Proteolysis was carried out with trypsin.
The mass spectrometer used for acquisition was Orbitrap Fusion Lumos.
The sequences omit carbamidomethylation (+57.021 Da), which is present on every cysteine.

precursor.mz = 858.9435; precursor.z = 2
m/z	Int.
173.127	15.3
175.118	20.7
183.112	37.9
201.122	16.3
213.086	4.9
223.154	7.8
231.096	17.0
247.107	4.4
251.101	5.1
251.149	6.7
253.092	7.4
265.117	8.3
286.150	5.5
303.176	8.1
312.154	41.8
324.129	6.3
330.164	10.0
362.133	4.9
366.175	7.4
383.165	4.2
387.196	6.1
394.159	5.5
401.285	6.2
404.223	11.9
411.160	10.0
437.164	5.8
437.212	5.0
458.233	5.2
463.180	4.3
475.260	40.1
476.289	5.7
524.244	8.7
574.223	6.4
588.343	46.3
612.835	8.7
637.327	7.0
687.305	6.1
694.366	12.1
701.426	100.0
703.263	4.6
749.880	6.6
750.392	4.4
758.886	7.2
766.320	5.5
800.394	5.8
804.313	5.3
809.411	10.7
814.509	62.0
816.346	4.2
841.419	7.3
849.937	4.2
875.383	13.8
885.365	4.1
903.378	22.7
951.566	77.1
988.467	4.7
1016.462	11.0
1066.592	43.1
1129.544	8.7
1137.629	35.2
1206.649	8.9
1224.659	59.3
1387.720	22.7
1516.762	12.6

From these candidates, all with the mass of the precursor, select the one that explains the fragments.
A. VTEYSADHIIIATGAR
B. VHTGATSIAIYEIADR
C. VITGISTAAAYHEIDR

A, which is VTEYSADHIIIATGAR. b and y ions matched: 24 for A, 2 for B and 2 for C.

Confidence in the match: 0.99
Matched peaks: 173.127 (a2), 175.118 (y1), 183.112 (b2-H2O), 201.122 (b2), 213.086 (int. TE-H2O), 223.154 (int. HI-CO), 231.096 (int. TE), 251.101 (int. YS), 251.149 (int. HI), 253.092 (int. DH), 286.150 (y3-NH3), 303.176 (y3), 312.154 (b3-H2O), 324.129 (int. ADH), 330.164 (b3), 366.175 (int. DHI), 387.196 (y4-NH3), 394.159 (int. TEY), 404.223 (y4), 411.160 (int. SADH), 437.164 (int. YSAD), 437.212 (int. ADHI), 458.233 (y5-NH3), 475.260 (y5), 476.289 (y9++), 588.343 (y6), 612.835 (y12++), 694.366 (y13++), 701.426 (y7), 749.880 (y14-H2O++), 758.886 (y14++), 766.320 (b7), 809.411 (y15++), 814.509 (y8), 849.937 (p-H2O++), 875.383 (a8), 885.365 (b8-H2O), 903.378 (b8), 951.566 (y9), 988.467 (a9), 1016.462 (b9), 1066.592 (y10), 1129.544 (b10), 1137.629 (y11), 1206.649 (y12-H2O), 1224.659 (y12), 1387.720 (y13), 1516.762 (y14)